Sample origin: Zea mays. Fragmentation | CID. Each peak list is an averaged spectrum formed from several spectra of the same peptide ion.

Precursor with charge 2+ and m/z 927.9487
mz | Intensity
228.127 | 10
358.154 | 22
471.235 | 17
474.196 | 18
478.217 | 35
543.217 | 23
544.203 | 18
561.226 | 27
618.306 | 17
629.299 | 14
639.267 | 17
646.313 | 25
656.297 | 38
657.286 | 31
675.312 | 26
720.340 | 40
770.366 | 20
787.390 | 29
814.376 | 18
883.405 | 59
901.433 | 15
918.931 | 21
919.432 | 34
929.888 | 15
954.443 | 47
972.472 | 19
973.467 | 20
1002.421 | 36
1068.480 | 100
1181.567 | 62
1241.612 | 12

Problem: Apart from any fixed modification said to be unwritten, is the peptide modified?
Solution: None to report.

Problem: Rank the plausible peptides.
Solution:
#1 LNMDSIINAYELSESR	0.99

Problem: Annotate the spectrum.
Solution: [(228.127, "b2"), (474.196, "b4"), (478.217, "y4"), (543.217, "b5-18"), (544.203, "b5-17"), (561.226, "b5"), (656.297, "b6-18"), (657.286, "b6-17"), (720.340, "y6"), (770.366, "b7-17"), (787.390, "b7"), (814.376, "y14^2+"), (883.405, "y7"), (901.433, "b8"), (918.931, "precursor-18^2+"), (919.432, "precursor-17^2+"), (954.443, "y8"), (972.472, "b9"), (973.467, "b9 isotope"), (1068.480, "y9"), (1181.567, "y10")]

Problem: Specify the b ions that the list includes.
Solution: b2, b4, b5, b7, b8 and b9.

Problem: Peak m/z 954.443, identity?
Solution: m/z 954.443 is y8: the last 8 residues (AYELSESR), charge 1+.